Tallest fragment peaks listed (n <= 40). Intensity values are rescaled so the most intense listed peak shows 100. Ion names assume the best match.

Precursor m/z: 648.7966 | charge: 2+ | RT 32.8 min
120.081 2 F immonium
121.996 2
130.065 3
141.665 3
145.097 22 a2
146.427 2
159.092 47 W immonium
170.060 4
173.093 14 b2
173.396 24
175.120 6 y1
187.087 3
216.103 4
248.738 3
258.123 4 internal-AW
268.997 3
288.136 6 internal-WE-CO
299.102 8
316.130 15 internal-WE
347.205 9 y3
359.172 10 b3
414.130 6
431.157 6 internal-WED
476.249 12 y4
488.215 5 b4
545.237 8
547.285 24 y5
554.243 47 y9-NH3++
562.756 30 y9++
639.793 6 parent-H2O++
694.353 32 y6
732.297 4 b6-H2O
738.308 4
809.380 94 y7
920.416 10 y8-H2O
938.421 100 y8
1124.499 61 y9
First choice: TAWEDFAETAR
How sure: very high, 99%
Calculated mass: 1295.5782 Da
Precursor error: +0.3 ppm
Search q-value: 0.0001
From protein: Short-chain-fatty-acid--CoA ligase (fadK2, A0A0D8FR44)
Organism: Ferrimicrobium acidiphilum
Measured neutral mass: 1295.579 Da
Stretches of unproven order: T1-A2, T9-A10

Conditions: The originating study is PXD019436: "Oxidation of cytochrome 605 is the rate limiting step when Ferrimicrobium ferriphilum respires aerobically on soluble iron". Species: Ferrimicrobium acidiphilum DSM 19497. Sample details: run type: fraction series; strain: DSM 19497; material: cells; fraction: basic reverse phase fraction 06. enzyme=trypsin. The measurements used Orbitrap Fusion as the mass spectrometer and HCD for fragmentation.